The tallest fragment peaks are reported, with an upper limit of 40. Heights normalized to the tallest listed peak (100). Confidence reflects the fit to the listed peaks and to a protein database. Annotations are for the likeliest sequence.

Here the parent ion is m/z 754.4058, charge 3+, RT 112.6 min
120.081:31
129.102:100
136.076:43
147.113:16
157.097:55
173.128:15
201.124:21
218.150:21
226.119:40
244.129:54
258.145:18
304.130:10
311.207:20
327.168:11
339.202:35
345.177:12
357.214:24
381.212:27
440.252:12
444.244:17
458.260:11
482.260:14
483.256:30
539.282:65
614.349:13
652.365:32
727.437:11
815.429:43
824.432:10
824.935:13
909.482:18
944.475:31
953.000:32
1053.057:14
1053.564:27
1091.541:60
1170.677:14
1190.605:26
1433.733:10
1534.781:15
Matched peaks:
- 129.102: a1
- 539.282: y5
- 1091.541: y9
- 157.097: b1
- 244.129: b2
- 815.429: y7
- 136.076: imm. Y
- 226.119: b2-H2O
- 339.202: b3-H2O
- 652.365: y6
- 953.000: y17++
- 944.475: y8
- 120.081: imm. F
- 483.256: b5-H2O
- 381.212: y3
- 1053.564: y19++ 13C
- 1190.605: y10
- 357.214: b3
- 201.124: y2-NH3
- 218.150: y2
- 258.145: int(LSG)
- 909.482: y16++
- 444.244: b4
- 147.113: y1
- 1534.781: y13
- 1053.057: y19++
- 482.260: y4
- 1170.677: b11
- 614.349: b6
- 824.935: y14++ 13C
- 345.177: int(TDK)
- 727.437: b7
- 458.260: int(LTDK)
- 327.168: int(TDK-H2O)
- 1433.733: y12
- 824.432: y14++
Assignment: [+43.0058]-LSLSGLLTDKVFEYIGTYAK
ID confidence: high, 90%
Mods: carbamylation on the N-terminus | Theoretical neutral mass: 2260.1991 Da | Mass error: -1.6 ppm | Bond coverage: 17 of 19 | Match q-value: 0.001 | Protein match: Protein TRANSPORT INHIBITOR RESPONSE 1 (TIR1, Q570C0) | Species: Arabidopsis thaliana

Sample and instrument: The biological source of the sample is Arabidopsis thaliana. The protein sample was treated with trypsin for digestion. Instrument for these spectra: Q Exactive Plus.